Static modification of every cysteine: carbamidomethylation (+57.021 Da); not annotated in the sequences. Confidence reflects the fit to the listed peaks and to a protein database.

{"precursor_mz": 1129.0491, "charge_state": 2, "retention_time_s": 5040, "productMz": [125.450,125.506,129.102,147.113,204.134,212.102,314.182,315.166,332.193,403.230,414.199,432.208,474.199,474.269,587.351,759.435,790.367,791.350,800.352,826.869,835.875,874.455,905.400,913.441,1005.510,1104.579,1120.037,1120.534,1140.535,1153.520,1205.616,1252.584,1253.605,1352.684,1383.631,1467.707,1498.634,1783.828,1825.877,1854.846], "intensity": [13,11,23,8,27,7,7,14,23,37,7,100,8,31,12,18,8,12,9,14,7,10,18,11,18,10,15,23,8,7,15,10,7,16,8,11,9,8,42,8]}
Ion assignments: 147.113 y1 +K, 204.134 y2 +G, 332.193 y3 +Q, 403.230 y4 +A, 474.269 y5 +A, 587.351 y6 +L, 759.435 y8 +TA, 874.455 y9 +D, 1005.510 y10 +M, 1104.579 y11 +V, 1205.616 y12 +T, 1352.684 y13 +F, 1467.707 y14 +D, 1825.877 y17 +PNF, 913.441 y17^2+, 432.208 b4, 790.367 b7 +PNF, 905.400 b8 +D, 1153.520 b10 +FT, 1252.584 b11 +V, 1383.631 b12 +M, 1498.634 b13 +D, 800.352 b14^2+ +T, 835.875 b15^2+ +A, 1783.828 b16 +L, 1854.846 b17 +A, 129.102 y1-18, 314.182 y3-18, 315.166 y3-17, 414.199 b4-18, 791.350 b14-18^2+, 826.869 b15-18^2+, 1120.037 precursor-18^2+, 1120.534 precursor-17^2+, 212.102 internal PN, 474.199 internal DPNF
Match: KSTDPNFDFTVMDTALAAQGK [near certain]
Mods: none
Elemental formula: C98H153N25O34S
Precursor mass error: +4.6 ppm
Matched intensity: 94%
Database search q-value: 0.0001
From protein: glutathione transferase (AXG93_1953s1430, A0A176VRZ6)
Position in protein: 117-137
Measured neutral mass: 2256.084 Da
Order not shown by the fragments: K1-D4, P5-F7

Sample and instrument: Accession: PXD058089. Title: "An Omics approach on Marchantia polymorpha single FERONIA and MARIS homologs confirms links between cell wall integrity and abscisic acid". The sample was taken from Marchantia polymorpha. The study compares Marchantia polymorpha knock-down mutants of the FERONIA homolog (Mpfer-1) and the MARIS homolog (Mpmri-1) with wild-type Tak-1 and Tak-2 by transcriptomics and proteomics. It asks how these cell wall integrity components regulate defense and abscisic acid responses. Recorded for this sample: run type: fraction series; material: thallus with rhizoids; pooled conditions: Tak-1, Tak-2, Mpfer-1, Mpmri-1; extract: strong cation exchange fractionation; fraction: SCX fraction 7. The proteins had been digested by trypsin. The instrument was Q Exactive Plus, and the fragmentation method was HCD.